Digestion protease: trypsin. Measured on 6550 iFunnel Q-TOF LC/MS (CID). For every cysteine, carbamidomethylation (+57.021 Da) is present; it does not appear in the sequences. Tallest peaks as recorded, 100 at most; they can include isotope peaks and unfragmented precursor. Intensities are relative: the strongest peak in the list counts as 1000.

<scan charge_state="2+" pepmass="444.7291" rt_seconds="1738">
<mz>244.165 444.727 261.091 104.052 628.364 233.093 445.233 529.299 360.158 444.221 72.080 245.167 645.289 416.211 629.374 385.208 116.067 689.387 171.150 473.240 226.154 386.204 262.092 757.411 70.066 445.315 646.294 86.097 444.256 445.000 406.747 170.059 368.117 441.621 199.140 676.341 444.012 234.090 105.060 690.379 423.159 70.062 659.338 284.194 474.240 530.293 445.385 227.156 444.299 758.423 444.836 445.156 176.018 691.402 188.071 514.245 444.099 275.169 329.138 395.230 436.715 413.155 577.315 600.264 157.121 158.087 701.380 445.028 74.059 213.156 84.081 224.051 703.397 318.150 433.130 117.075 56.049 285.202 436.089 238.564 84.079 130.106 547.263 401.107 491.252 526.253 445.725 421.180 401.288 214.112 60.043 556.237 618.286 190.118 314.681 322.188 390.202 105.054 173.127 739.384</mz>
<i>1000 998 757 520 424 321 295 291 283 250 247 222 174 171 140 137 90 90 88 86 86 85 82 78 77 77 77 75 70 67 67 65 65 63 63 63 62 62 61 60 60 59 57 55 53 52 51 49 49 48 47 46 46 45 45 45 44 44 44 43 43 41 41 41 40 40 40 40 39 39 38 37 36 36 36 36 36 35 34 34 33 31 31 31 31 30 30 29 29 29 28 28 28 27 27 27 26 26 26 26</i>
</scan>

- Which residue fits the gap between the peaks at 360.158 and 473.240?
  Difference 113.082, in line with leucine or isoleucine (L/I) (residue mass 113.084).

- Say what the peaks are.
  244.165 y2 +PK, 416.211 y4 +GD, 529.299 y5 +I, 628.364 y6 +V, 314.681 y6^2, 757.411 y7 +E, 261.091 b2 +ME, 360.158 b3 +V, 473.240 b4 +I, 645.289 b6 +GD, 226.154 y2-H2O, 739.384 y7-H2O, 233.093 a2, 444.727 p^2, 385.208 int. VIGD, 70.066 imm(P), 72.080 imm(V), 84.081 imm(K-NH3), 86.097 imm(L/I), 104.052 imm(M), 105.054 imm(M) iso1, 245.167 y2 iso1, 262.092 b2 iso1, 474.240 b4 iso1, 646.294 b6 iso1

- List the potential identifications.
  MEVIGDPK
Conf.: 0.98

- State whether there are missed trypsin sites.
  Count: 0.

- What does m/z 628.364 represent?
  Peak at m/z 628.364, assigned y6: the last 6 residues (VIGDPK), charge 1+.

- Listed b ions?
  b2, b3, b4 and b6.